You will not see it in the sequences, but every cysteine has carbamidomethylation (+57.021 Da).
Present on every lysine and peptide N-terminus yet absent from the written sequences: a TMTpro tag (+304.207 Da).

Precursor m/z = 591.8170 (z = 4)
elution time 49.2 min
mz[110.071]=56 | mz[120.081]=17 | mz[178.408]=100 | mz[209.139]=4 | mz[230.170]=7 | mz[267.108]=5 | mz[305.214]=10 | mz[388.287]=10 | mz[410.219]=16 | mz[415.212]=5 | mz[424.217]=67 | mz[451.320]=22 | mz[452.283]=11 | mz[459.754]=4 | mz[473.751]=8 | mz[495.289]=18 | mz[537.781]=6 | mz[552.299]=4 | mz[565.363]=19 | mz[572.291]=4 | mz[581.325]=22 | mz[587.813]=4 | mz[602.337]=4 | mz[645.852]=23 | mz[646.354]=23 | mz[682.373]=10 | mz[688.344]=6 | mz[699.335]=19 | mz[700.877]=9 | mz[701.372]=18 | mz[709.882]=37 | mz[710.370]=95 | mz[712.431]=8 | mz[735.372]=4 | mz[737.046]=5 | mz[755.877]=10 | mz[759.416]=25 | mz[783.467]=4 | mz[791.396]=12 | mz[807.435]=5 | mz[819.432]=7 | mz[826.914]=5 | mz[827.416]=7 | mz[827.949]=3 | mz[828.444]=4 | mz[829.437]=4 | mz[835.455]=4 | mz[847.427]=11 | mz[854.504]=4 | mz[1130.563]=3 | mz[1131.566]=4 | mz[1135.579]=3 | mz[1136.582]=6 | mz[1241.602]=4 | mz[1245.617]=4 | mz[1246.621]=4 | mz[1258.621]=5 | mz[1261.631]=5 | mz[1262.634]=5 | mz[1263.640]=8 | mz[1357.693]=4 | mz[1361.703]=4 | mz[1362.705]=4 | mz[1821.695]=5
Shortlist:
- FEEHVQSVDIAAFNK with a sodium ion in place of a proton (+21.982 Da) (unlocalised), high, 90%
From protein: Elongation factor 1-delta (EEF1D, P29692)
Position in protein: 266-280
Species: Homo sapiens
Peak annotations:
mz,ion
110.071,Imm-H
120.081,Imm-F
267.108,int EH
305.214,cleaved tag
415.212,b4-H2O++
424.217,b4++
451.320,y1
452.283,b1
473.751,b5++
537.781,b6++
552.299,y12+++
565.363,y2
572.291,b7-H2O++
581.325,b2
602.337,y8++
645.852,y9++
646.354,y9++ isotope
682.373,a3
699.335,b9++
700.877,y10-H2O++
701.372,y10-NH3++
709.882,y10++
710.370,b3
712.431,y3
755.877,b10++
759.416,y11++
783.467,y4
791.396,b11++
819.432,y12-NH3++
826.914,b12++
827.416,b12++ isotope
827.949,y12++
828.444,y12++ isotope
847.427,b4
854.504,y5

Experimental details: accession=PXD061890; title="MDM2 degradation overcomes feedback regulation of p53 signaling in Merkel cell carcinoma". Species sampled: Homo sapiens. Protease for the digest: trypsin. Acquisition details: instrument Orbitrap Fusion Lumos, fragmentation HCD.